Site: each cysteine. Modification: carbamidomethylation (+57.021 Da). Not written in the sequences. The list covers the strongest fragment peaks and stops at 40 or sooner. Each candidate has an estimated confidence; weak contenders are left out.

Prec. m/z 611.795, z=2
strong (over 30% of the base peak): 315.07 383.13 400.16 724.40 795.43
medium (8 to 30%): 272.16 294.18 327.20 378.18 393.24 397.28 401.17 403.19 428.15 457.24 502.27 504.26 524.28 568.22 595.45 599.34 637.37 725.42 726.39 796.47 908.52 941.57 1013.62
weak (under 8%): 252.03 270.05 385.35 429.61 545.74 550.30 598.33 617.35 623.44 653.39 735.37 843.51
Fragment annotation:
y7	795.43
y6	724.40
b3	315.07
b4	428.15
y2	294.18
y3	393.24
y4	524.28
internal-ASIM	403.19
internal-MVF	378.18
y8	908.52
y5	637.37
Ranked matches:
#1 CGN(-nh3)IASIMVFK (confidence 0.75)
Measured neutral mass: 1221.575 Da

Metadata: The sample: organism: Macaca fascicularis; material: sperm. Digestion enzyme: trypsin. The instrument was timsTOF Pro.